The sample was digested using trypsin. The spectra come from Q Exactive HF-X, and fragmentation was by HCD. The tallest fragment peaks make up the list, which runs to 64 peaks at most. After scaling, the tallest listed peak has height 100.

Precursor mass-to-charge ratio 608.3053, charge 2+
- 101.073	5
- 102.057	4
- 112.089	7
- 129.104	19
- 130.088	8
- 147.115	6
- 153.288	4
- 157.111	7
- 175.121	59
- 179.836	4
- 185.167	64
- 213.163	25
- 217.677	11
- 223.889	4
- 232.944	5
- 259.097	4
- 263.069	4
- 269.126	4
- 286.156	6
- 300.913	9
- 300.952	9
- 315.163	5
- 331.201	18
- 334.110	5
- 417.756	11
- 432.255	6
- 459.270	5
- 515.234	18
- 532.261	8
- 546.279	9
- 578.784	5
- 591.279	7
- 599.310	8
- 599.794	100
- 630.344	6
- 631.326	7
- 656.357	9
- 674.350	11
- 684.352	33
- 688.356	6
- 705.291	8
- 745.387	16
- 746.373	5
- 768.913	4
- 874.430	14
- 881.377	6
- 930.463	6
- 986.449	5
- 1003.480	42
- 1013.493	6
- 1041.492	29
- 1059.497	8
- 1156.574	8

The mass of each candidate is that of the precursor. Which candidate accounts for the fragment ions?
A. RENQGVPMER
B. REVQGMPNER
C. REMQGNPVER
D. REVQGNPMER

It's A: RENQGVPMER. b and y ions with a match: 9 for A, 5 for B, 5 for C and 7 for D.

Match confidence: confident, 99%
Annotation: {"101.073": "immonium Q", "102.057": "immonium E", "112.089": "immonium R-NH3", "157.111": "y1-H2O", "175.121": "y1", "269.126": "b2-NH3", "286.156": "b2", "515.234": "y4-NH3", "532.261": "y4", "599.310": "precursor-H2O^2", "599.794": "precursor-NH3^2", "631.326": "y5", "656.357": "a6", "684.352": "b6", "688.356": "y6", "930.463": "y8", "1013.493": "a9", "1041.492": "b9", "1059.497": "y9"}